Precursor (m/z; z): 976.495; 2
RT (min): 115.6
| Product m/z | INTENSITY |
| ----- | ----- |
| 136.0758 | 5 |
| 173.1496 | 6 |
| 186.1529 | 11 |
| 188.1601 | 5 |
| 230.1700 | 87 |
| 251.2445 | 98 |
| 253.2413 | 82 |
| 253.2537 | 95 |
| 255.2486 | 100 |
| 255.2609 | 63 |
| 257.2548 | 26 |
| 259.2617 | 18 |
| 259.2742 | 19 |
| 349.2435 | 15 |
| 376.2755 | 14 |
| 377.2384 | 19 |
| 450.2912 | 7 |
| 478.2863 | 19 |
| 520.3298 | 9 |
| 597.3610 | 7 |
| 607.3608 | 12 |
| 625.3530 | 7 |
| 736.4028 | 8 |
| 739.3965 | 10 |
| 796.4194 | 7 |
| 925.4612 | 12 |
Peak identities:
136.08	imm Y
230.17	whole tag
349.24	a1
376.28	y1
377.24	b1
450.29	a2
478.29	b2
520.33	y3
597.36	a3
607.36	y4
625.35	b3
736.40	y5
739.40	b4
796.42	b5
925.46	b6
Assignment: [TMT6plex]-FTFNGEAGYESGSK[TMT6plex]
ID confidence: 0.99
Mods: a TMT 6/10/11-plex tag on the N-terminus and a TMT 6/10/11-plex tag on K14
Elemental formula: C82[13C]8H132N18[15N]2O28
Explained intensity: 31%
Bond coverage: 10 of 13
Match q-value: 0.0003
Protein: Uncharacterized protein (MGAL_10B007857, A0A8B6DKJ4)
Measured neutral mass: 1950.975 Da

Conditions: Species of origin: Mytilus galloprovincialis. Sample details: material: oocytes; multiplexed conditions: seawater control, DMSO 1.5 M, ethylene glycol 1.5 M, each cryoprotectant with flash freezing or monitored slow freezing; fraction: 4. Protein cleavage by trypsin. The spectra were recorded on LTQ Orbitrap Elite.